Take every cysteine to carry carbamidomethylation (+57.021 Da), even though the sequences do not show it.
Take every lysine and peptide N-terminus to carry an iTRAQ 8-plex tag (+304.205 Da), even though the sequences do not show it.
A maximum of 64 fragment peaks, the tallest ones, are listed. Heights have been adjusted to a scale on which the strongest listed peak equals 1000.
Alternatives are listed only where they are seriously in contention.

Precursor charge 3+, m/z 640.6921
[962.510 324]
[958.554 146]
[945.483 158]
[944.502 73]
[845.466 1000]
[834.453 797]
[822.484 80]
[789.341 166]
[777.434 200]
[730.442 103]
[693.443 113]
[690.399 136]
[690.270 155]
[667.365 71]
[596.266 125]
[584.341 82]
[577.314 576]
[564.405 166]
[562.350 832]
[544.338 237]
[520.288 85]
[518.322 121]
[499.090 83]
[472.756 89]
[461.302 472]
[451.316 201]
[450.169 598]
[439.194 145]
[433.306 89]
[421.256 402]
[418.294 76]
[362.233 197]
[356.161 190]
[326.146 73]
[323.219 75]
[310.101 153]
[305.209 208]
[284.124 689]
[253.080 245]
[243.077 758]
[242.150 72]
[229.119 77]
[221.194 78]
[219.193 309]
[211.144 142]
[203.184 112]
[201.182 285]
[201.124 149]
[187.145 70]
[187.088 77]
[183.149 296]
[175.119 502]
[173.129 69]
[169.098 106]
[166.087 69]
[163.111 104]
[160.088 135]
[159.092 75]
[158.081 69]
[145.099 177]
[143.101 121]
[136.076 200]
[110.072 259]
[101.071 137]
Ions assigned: 175.12 y1, 520.29 y4, 577.31 y5, 690.40 y6, 777.43 y7, 834.45 y8, 962.51 y9, 362.23 b1, 461.30 b2, 562.35 b3, 730.44 b5, 845.47 b6, 958.55 b7, 944.50 y9-H2O, 945.48 y9-NH3, 472.76 y9-H2O²⁺, 544.34 b3-H2O, 433.31 a2, 169.10 internal PA, 173.13 internal VT-CO, 201.12 internal VT, 229.12 internal DI, 242.15 internal IQ, 284.12 internal PAD, 101.07 immonium Q
Plausible peptides: {"GVTPADIQGSLGMTLR": "99%"}
PTMs: only the fixed ones; Formula: C75[13C]7H142N23[15N]O26S; Calculated mass: 1919.0453 Da; Mass error: +4.8 ppm; Share of listed intensity explained: 52%; Cleavages seen: 12 of 15; Observed mass: 1919.054 Da; Residues whose order the peaks leave open: P4-A5, M13-L15

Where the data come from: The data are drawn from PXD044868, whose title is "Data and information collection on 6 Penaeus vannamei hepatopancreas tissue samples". The sample was prepared from Penaeus vannamei. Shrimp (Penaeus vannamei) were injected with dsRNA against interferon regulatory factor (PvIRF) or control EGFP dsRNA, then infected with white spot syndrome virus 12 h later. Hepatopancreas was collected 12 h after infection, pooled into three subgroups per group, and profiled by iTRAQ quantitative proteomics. Proteins were proteolysed with trypsin. Run on Q Exactive HF.